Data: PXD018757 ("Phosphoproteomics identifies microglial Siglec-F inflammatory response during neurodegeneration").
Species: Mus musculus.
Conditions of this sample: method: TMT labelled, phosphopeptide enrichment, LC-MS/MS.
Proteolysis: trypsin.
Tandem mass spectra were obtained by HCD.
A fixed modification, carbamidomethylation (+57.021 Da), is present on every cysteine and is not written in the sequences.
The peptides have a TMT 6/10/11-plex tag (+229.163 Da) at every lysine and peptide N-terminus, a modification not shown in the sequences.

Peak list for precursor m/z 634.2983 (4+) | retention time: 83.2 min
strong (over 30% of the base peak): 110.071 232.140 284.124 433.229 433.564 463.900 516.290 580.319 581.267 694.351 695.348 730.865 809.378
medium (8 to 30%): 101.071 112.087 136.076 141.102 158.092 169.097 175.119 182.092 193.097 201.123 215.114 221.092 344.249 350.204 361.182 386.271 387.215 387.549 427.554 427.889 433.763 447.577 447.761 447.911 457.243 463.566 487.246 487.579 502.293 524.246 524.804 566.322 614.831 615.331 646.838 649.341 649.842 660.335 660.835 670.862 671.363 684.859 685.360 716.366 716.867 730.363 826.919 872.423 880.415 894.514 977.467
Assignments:
  175.119 y1
  232.140 y2
  361.182 y3
  524.246 y4
  581.267 y5
  694.351 y6
  809.378 y7
  880.415 y8
  977.467 y9
  386.271 b1
  894.514 b5
  447.761 b5^2
  516.290 b6^2
  580.319 b7^2
  387.215 b7^3
  660.335 b8^2
  158.092 y1-NH3
  215.114 y2-NH3
  730.363 b10-H3PO4^2
  141.102 internal-AP-CO
  169.097 internal-AP
  193.097 internal-GY-CO
  221.092 internal-GY
  284.124 internal-PAD
  101.071 imm(Q)
  110.071 imm(H)
  112.087 imm(R-NH3)
  136.076 imm(Y)
  387.549 b7^3 M+1
  660.835 b8^2 M+1
  730.865 b10-H3PO4^2 M+1
First choice: RPWPQHQCS[+79.9663]APADLGYEGR
Posterior probability: 0.99
Mods: phosphorylation on S9
Chemical formula: C104[13C]4H162N32[15N]O34PS
Monoisotopic mass: 2533.1525 Da
Error: +4.6 ppm
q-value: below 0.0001
Protein: Protein phosphatase 1E (Ppm1e, Q80TL0)
Protein positions: 524-542
Species: Mus musculus